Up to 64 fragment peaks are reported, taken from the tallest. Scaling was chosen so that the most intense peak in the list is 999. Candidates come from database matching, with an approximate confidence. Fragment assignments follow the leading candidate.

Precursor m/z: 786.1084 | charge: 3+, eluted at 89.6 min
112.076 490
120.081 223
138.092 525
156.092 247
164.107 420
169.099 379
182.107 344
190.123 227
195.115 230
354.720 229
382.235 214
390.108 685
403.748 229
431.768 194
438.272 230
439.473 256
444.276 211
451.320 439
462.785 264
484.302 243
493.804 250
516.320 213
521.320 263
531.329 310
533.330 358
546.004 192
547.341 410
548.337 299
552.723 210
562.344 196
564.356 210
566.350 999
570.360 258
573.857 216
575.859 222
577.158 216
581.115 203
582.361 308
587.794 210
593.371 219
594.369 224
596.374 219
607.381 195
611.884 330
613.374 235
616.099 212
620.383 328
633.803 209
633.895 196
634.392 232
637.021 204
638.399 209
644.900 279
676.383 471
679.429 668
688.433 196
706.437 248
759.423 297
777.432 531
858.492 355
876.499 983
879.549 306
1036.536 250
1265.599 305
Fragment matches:
| m/z | ion |
|---|---|
| 451.320 | y1 +K(+304.21) |
| 566.350 | y2 +D |
| 679.429 | y3 +L |
| 879.549 | y5 +SL |
| 547.341 | b2 +(+304.21)-EL |
| 676.383 | b3 +E |
| 777.432 | b4 +T |
| 876.499 | b5 +V |
| 1036.536 | b6 +C(+57.02) |
| 1265.599 | b8 +ND |
| 548.337 | y2-H2O |
| 431.768 | y5-NH3++ |
| 759.423 | b4-H2O |
| 858.492 | b5-H2O |
| 390.108 | internal C(+57.02)ND |
Interpretation: (+304.21)-ELETVC(+57.02)NDVLSLLDK(+304.21) (90%)
PTMs: a TMTpro tag on the N-terminus, carbamidomethylation on C6 and a TMTpro tag on K15
Molecular formula: C90[13C]14H176N20[15N]4O34S
Matched intensity: 36%
Bonds covered: 10 of 14
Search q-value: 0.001
Source protein: 14-3-3 protein eta (YWHAH, Q04917)
Protein's organism: Homo sapiens
Order not fixed by the main ion series: E1-L2, N7-D8, V9-L10, S11-L12

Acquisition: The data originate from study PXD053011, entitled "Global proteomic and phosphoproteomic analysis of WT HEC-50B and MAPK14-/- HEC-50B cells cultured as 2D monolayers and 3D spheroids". The material is from Homo sapiens. Sample details: strain: HEC-50B; material: cells; time: 12 days culture; extract: phosphopeptides (Fe-NTA enrichment); mixed conditions: wild type and MAPK14 knockout, 2D monolayer and 3D spheroid; fraction: 4. The enzyme used for digestion was trypsin. Spectra were recorded on Orbitrap Exploris 480 using HCD fragmentation.